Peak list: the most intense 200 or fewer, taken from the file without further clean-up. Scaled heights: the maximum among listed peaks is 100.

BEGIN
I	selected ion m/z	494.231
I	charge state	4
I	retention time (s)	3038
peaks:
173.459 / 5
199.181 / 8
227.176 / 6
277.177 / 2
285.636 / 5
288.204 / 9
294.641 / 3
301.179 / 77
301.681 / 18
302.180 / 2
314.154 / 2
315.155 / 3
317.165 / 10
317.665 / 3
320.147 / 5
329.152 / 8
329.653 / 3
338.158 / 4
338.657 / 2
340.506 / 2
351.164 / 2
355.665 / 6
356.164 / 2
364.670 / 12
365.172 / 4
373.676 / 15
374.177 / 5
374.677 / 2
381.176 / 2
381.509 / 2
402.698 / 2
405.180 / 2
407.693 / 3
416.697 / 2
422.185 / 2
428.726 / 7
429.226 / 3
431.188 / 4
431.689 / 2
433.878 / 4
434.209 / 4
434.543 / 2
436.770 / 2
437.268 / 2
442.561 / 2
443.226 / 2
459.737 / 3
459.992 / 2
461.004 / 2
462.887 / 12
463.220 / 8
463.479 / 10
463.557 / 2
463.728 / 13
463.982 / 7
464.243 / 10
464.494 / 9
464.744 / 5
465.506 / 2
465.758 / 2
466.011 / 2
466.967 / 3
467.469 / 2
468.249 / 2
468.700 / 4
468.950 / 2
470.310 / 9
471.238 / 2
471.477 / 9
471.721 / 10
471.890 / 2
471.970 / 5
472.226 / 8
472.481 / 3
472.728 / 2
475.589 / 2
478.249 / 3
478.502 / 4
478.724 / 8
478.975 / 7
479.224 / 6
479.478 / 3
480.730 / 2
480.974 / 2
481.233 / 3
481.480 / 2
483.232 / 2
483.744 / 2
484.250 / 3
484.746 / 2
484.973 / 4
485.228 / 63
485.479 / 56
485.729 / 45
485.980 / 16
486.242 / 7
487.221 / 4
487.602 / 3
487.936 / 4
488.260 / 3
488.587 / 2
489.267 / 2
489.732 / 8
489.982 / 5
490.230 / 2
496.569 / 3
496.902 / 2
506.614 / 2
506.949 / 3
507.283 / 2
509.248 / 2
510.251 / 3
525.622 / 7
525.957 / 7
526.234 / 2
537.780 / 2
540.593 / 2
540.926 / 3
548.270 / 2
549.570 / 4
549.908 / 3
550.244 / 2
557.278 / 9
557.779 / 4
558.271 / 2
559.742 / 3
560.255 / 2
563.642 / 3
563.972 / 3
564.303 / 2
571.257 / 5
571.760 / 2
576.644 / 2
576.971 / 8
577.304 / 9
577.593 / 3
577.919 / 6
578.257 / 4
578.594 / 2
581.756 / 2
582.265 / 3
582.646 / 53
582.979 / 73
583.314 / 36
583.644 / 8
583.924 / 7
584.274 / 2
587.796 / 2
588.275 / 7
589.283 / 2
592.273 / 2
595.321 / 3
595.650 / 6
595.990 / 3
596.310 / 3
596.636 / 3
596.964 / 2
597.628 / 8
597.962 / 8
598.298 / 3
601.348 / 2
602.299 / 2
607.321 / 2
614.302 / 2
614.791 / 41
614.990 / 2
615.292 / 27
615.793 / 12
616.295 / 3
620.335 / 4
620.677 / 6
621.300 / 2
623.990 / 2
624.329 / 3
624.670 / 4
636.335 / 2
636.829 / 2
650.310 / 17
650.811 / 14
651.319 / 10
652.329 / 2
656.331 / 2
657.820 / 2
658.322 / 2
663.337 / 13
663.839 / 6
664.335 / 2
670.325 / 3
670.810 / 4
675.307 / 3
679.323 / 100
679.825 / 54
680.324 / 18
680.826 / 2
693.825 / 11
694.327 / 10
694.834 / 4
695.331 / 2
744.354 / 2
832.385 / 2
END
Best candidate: not identified
Measured neutral mass: 1972.895 Da

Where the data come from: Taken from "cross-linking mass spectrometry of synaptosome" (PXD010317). Sample source (organism): Mus musculus. Recorded for this sample: run type: fraction series; strain: C57BL/6; material: cerebellum; extract: synaptosome fraction; treatment: DSSO cross-linking; fraction: SCX fraction 19. Cleaved with trypsin. The measurements used LTQ Orbitrap Elite as the mass spectrometer and CID for fragmentation.